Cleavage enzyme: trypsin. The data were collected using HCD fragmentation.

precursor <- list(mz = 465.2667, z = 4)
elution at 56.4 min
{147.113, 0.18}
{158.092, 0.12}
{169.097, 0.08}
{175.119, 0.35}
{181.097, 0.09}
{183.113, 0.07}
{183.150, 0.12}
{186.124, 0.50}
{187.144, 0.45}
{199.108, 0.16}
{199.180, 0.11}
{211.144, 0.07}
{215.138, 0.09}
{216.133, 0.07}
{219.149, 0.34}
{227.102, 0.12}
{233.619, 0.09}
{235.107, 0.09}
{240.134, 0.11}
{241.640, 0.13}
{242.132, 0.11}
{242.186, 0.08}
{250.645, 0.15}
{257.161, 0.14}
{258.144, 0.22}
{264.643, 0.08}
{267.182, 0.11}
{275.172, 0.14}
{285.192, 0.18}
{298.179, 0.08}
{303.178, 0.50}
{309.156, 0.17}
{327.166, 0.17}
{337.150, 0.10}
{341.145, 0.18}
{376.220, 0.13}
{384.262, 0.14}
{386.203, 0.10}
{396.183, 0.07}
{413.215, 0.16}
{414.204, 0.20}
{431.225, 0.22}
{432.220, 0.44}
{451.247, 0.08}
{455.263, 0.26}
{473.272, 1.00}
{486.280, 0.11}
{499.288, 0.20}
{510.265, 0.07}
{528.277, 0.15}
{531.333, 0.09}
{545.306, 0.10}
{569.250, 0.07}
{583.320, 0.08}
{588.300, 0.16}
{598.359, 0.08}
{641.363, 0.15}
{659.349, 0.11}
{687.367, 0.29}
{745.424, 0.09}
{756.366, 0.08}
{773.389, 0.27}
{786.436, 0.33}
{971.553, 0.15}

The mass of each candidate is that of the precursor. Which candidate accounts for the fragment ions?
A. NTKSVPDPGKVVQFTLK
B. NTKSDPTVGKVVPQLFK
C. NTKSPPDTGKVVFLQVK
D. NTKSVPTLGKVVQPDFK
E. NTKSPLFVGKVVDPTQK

Answer: E
Looking at matched b and y ions, we get 2 for A, 2 for B, 4 for C, 2 for D and 13 for E.

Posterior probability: 99%
Explained peaks: 147.113: y1; 275.172: y2; 376.220: y3; 473.272: y4; 588.300: y5; 687.367: y6; 786.436: y7; 971.553: y9; 486.280: y9++; 431.225: b4; 528.277: b5; 264.643: b5++; 641.363: b6; 257.161: y2-H2O; 258.144: y2-NH3; 455.263: y4-H2O; 327.166: b3-NH3; 413.215: b4-H2O; 510.265: b5-H2O; 386.203: b7-NH3++; 285.192: internal VGK; 298.179: internal SPL; 384.262: internal VGKV
Looks chimeric with: LKPENLDFKNNLEGAR (4+, m/z 465.25): 175.119: y1; 242.186: b2; 303.178: y3; 432.220: y4; 545.306: y5; 659.349: y6; 773.389: y7